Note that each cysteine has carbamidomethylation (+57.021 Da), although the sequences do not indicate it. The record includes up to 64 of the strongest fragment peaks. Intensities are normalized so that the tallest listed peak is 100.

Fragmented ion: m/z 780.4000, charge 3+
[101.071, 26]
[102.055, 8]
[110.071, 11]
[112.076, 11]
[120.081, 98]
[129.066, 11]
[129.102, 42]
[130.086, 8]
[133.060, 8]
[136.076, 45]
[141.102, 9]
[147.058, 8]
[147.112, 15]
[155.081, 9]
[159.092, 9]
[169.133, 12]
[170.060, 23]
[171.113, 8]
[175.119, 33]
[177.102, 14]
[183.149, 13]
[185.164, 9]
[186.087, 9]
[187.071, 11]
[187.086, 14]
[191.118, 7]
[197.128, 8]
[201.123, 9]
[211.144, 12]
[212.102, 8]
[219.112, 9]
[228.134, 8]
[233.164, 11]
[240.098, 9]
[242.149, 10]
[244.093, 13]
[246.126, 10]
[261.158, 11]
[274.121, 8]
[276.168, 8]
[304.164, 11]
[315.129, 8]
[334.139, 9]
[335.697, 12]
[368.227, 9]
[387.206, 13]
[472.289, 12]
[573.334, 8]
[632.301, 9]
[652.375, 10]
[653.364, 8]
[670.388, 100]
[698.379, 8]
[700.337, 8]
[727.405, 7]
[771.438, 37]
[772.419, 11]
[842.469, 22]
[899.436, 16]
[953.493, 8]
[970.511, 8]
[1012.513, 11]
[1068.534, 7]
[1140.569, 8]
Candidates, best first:
  (carb)-GAGSYTIMVLFADQATPTSPIR (high, 90%)
Modified residues: carbamylation on the N-terminus | Formula: C103H163N27O33S | Monoisotopic mass: 2338.1627 Da | Taxon: Homo sapiens
What each peak is: 101.071 -> immonium Q, 120.081 -> immonium F, 129.066 -> internal AG, 136.076 -> immonium Y, 175.119 -> y1, 183.149 -> internal PI-28, 187.071 -> internal AD, 191.118 -> internal FA-28, 211.144 -> internal PI, 219.112 -> internal FA, 228.134 -> y4-17^2+, 233.164 -> internal LF-28, 244.093 -> internal DQ, 261.158 -> internal LF, 315.129 -> internal ADQ, 334.139 -> internal FAD, 335.697 -> y6^2+, 368.227 -> y3-17, 472.289 -> y4, 573.334 -> y5, 652.375 -> y6-18, 653.364 -> y6-17, 670.388 -> y6, 771.438 -> y7, 842.469 -> y8, 953.493 -> y9-17, 1012.513 -> y18^2+, 1068.534 -> y10-17

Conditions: The sample material stems from Homo sapiens. The sample: material: peripheral blood mononuclear cells; treatment: untreated control; extract: nuclear proteins; method: Q Exactive LC-MS/MS. Enzymatic digestion was performed using trypsin. Precursors were fragmented using HCD.